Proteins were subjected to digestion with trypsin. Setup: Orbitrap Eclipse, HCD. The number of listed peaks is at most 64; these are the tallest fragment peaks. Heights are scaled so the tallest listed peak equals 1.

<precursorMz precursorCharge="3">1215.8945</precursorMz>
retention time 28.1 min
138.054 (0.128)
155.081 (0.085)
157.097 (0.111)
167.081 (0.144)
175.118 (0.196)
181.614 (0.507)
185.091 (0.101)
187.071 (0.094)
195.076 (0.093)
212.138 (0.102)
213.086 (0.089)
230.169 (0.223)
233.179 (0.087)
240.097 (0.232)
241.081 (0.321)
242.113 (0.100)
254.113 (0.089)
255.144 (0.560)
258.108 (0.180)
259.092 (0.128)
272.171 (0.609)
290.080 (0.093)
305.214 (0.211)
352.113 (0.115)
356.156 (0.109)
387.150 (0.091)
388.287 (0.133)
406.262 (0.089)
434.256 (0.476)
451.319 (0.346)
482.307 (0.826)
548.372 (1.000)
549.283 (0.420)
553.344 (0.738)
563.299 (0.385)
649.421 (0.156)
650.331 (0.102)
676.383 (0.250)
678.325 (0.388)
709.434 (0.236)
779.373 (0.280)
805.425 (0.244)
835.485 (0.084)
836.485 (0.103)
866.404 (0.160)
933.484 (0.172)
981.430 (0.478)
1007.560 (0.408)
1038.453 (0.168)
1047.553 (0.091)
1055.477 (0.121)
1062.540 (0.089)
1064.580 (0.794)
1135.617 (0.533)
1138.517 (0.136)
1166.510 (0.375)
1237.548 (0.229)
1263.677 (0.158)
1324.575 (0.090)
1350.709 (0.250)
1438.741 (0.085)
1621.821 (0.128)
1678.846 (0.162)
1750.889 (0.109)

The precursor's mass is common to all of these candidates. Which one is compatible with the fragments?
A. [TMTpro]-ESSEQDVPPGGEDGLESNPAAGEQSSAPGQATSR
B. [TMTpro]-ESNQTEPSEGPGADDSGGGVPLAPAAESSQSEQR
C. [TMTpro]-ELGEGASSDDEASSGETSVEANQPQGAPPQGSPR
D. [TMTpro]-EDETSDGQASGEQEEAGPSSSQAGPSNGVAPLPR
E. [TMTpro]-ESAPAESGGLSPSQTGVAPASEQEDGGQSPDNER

(D)

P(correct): 0.99
Fragment matches: 155.08 (int(GP)), 157.10 (int(GV)), 167.08 (int(PS-H2O)), 175.12 (y1), 185.09 (int(PS)), 187.07 (int(GE)), 240.10 (int(EQ-H2O)), 241.08 (int(EE-H2O)), 242.11 (int(GPS)), 255.14 (y2-NH3), 258.11 (int(EQ)), 259.09 (int(EE)), 272.17 (y2), 305.21 (tag ion), 356.16 (int(GPSN)), 387.15 (int(EQE)), 406.26 (a1), 434.26 (b1), 482.31 (y4), 549.28 (b2), 553.34 (y5), 650.33 (a3), 678.33 (b3), 709.43 (y7), 779.37 (b4), 866.40 (b5), 981.43 (b6), 1007.56 (y10), 1038.45 (b7), 1047.55 (y11-NH3), 1064.58 (y11), 1135.62 (y12), 1138.52 (a8), 1166.51 (b8), 1237.55 (b9), 1263.68 (y13), 1324.58 (b10), 1350.71 (y14), 1621.82 (y17), 1678.85 (y18)